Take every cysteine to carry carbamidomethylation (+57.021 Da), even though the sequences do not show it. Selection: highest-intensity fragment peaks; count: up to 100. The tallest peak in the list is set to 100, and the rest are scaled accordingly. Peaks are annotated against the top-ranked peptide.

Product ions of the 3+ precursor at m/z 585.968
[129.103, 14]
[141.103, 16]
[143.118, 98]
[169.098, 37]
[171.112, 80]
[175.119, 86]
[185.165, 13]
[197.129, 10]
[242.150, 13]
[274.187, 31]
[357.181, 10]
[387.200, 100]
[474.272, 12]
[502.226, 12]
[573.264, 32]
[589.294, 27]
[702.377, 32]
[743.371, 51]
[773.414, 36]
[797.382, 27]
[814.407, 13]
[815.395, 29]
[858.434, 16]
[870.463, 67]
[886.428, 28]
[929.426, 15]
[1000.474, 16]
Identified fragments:
m/z 175.119: y1
m/z 870.463: y8
m/z 169.098: AP internal
m/z 773.414: y7
m/z 702.377: y6
m/z 274.187: y2
m/z 815.395: b7
m/z 886.428: b8
m/z 589.294: y5
m/z 797.382: b7-18
m/z 858.434: a8
m/z 141.103: AP-28 internal
m/z 474.272: y4
Rank 1: ARELEESAPALDAEVR
Probability correct: 99%
Close rivals: none
Molecular formula: C73H122N22O28 | Bonds covered: 8 of 15
Another precursor seems to contribute: GLADAGLADPDR, charge 2, m/z 585.79; its peaks: b2 171.112, b3 242.150, y3 387.200, y4 502.226, y5 573.264, y7 743.371, y8 814.407, y9 929.426, y10 1000.474

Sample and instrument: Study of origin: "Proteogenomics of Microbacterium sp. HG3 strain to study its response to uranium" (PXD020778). Source organism: Microbacterium sp. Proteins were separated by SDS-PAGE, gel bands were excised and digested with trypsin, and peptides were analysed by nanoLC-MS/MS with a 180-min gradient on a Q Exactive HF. Recorded for this sample: strain: HG3. The protease used was trypsin. MS/MS acquired on Q Exactive HF.